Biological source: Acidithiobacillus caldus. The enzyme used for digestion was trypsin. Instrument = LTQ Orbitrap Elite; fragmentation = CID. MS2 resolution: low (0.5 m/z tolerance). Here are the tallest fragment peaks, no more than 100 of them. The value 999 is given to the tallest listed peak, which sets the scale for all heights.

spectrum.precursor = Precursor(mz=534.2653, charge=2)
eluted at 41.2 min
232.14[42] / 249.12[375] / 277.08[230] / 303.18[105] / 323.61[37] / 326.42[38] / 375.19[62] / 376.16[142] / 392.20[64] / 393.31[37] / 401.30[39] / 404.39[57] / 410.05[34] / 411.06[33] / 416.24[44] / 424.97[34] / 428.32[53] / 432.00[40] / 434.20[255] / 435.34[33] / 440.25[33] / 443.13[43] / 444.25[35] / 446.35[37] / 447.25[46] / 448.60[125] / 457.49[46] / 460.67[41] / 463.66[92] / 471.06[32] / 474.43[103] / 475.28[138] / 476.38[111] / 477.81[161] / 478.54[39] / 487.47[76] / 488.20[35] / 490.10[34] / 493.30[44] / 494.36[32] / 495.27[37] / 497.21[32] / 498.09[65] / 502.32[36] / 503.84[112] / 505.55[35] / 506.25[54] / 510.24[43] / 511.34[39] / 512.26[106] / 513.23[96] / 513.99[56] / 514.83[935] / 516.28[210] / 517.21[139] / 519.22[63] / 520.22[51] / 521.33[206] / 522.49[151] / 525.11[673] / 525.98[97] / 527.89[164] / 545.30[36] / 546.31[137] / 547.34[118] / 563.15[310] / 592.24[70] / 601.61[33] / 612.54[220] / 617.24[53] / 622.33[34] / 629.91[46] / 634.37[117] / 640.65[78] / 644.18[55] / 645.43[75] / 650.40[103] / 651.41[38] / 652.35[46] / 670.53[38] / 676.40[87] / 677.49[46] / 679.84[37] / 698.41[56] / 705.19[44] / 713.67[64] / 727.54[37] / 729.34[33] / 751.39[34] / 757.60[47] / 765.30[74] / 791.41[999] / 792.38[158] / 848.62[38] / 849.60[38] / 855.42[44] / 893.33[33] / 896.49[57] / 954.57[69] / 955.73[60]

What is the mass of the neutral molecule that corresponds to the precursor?
Evaluating 2 × (m/z − 1.00728) gives 1066.516 Da.

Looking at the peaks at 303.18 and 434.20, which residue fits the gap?
A gap of 131.02 fits methionine (M), residue mass 131.04.

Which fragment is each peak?
232.14 is y2; 249.12 is a2; 277.08 is b2; 303.18 is y3; 392.20 is b3; 434.20 is y4; 435.34 is y4 iso1; 521.33 is b4; 525.11 is p-H2O++; 547.34 is y5; 634.37 is b5; 676.40 is y6; 677.49 is y6 iso1; 765.30 is b6; 791.41 is y7; 792.38 is y7 iso1

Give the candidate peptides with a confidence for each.
YIDELMAGR (0.99)

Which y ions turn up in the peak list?
y2, y3, y4, y5, y6 and y7.